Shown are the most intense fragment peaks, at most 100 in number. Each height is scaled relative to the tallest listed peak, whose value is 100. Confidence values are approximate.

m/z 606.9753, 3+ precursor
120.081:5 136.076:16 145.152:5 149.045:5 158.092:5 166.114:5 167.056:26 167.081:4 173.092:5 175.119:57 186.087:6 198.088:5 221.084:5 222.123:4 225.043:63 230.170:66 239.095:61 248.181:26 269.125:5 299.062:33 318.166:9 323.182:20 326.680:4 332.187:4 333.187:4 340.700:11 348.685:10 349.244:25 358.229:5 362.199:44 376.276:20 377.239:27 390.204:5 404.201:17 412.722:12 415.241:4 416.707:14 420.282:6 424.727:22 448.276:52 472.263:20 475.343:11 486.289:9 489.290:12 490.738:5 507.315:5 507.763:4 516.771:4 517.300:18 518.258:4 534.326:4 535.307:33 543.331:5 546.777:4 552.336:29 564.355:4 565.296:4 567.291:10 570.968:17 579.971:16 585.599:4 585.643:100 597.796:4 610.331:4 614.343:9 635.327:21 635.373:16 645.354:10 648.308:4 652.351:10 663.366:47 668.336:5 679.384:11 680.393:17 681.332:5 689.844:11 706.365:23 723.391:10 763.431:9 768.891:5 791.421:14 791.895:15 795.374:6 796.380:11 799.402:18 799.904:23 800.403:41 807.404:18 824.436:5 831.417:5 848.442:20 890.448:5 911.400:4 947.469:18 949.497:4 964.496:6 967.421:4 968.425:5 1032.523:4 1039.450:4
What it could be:
1. (+229.16)-FASQQGM(+15.99)TAYGTRR: 99%
PTMs: a TMT 6/10/11-plex tag on the N-terminus and oxidation on M7; Formula: C74[13C]4H124N23[15N]O24S; Calculated mass: 1817.9046 Da; Bond coverage: 12 of 13; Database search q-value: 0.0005; Taxon: Homo sapiens; Order not shown by the fragments: G11-T12
Assignments: {"imm. F": 120.081, "imm. Y": 136.076, "y1-17": 158.092, "y2(2+)": 166.114, "y1": 175.119, "whole tag": 230.170, "y5-17(2+)": 318.166, "y5(2+)": 326.680, "a1": 349.244, "y6(2+)": 362.199, "b1": 377.239, "y7(2+)": 412.722, "y3-17": 415.241, "a2": 420.282, "b2": 448.276, "y4-17": 472.263, "y4": 489.290, "a3": 507.315, "b3-18": 517.300, "b3": 535.307, "parent-64(3+)": 585.643, "y5-17": 635.327, "a4": 635.373, "b4-18": 645.354, "y5": 652.351, "b4": 663.366, "y6-17": 706.365, "y6": 723.391, "a5": 763.431, "b5": 791.421, "y7-17": 807.404, "y7": 824.436, "b6-17": 831.417, "b6": 848.442, "y9-64": 964.496}

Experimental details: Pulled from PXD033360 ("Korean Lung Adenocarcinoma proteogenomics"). In terms of species, the sample is from Homo sapiens. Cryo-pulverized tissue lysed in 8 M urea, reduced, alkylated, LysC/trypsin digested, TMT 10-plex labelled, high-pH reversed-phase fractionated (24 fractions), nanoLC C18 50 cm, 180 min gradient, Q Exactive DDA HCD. Sample details: material: lung tissue; clinical group: never-smoker lung adenocarcinoma without EGFR or ALK alteration; extract: tryptic peptides, high-pH reversed-phase fraction, global proteome; fraction: 2. Digestion protease: trypsin. Fragmentation was carried out by HCD, with Q Exactive as the instrument.